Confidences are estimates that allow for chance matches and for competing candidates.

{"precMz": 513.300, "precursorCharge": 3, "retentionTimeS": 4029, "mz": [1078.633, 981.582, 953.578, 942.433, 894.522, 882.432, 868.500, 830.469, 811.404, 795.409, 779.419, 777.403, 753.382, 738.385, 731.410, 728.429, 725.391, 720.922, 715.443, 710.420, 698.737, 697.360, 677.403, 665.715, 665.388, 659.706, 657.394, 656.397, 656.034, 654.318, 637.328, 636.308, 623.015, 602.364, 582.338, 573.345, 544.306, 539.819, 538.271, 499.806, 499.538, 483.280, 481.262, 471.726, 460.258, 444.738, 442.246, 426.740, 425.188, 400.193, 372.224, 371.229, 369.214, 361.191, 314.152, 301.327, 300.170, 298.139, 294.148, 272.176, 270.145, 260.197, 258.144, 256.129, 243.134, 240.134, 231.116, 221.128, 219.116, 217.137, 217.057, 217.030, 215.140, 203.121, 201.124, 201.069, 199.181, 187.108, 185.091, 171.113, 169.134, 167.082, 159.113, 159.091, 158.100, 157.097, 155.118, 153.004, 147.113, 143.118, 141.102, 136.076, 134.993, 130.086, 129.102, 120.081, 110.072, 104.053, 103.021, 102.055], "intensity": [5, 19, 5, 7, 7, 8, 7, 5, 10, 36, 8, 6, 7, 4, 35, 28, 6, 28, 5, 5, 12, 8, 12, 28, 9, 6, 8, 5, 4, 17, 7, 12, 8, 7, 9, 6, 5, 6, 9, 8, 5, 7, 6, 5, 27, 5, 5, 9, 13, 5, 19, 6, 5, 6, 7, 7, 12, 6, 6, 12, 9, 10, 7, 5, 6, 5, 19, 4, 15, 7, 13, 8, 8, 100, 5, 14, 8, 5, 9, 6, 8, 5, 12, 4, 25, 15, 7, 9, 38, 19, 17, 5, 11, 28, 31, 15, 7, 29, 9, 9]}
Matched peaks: y1 +K (147.113), y2 +I (260.197), y4 +PC (460.258), y5 +I (573.345), y12^2 (677.403), y13^2 +S (720.922), b2 +PS (185.091), b3 +A (256.129), b4 +I (369.214), b8^2 (426.740), b9^2 +I (483.280), b10 +I (1078.633), b10^2 (539.819), y1-18 (129.102), y1-17 (130.086), y4-18 (442.246), b2-18 (167.082), a2 (157.097)
ID: PSAIQQRAIIPCIK (likely) or PSAIQQRAILPCIK (unlikely)
Mass alone cannot separate the I and L versions.
Observed mass: 1536.878 Da

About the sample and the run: Species sampled: Mus musculus. Sample conditions: strain: C57BL/10J; extract: SDS lysate, MED FASP LysC and trypsin digest. Proteins were subjected to digestion with trypsin. The mass spectrometer used was Q Exactive HF, with HCD as the fragmentation method.